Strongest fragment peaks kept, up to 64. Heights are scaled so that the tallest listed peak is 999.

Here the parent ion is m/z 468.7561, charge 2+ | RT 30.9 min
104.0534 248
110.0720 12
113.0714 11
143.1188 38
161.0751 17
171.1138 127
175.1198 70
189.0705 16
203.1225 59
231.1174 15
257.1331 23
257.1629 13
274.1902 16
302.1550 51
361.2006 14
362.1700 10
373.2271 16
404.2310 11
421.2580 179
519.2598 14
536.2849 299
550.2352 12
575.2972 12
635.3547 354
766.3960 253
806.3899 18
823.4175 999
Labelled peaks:
y1 +R: 175.1198
y2 +V: 274.1902
y3 +F: 421.2580
y4 +D: 536.2849
y5 +V: 635.3547
y6 +M: 766.3960
y7 +G: 823.4175
b2 +IG: 171.1138
b3 +M: 302.1550
y2-NH3: 257.1629
y3-NH3: 404.2310
y4-NH3: 519.2598
y7-NH3: 806.3899
a2: 143.1188
internal-GM-CO: 161.0751
internal-GM: 189.0705
internal-MV-CO: 203.1225
internal-MV: 231.1174
internal-VDF: 362.1700
immonium M: 104.0534
Peptide call: IGMVDFVR [very high, 99%]
Modifications: none; Molecular formula: C42H69N11O11S; Monoisotopic mass: 935.4899 Da; Precursor mass error: +8.3 ppm; Matched intensity: 97%; Cleavages seen: 7 of 7; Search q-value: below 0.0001; Protein: Molybdopterin molybdenumtransferase (C3Y92_15530, A0A4V0YR49); Measured neutral mass: 935.498 Da; Residues whose order the peaks leave open: none

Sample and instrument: The sample: material: cells; genotype: wild type; treatment: electron donor: methanol; dose: 20 mM; medium: sulfate basal medium with cobalt and vitamin B12; time: mid-exponential phase. Protein cleavage by trypsin. Which instrument and fragmentation? Orbitrap Exploris 480 and HCD.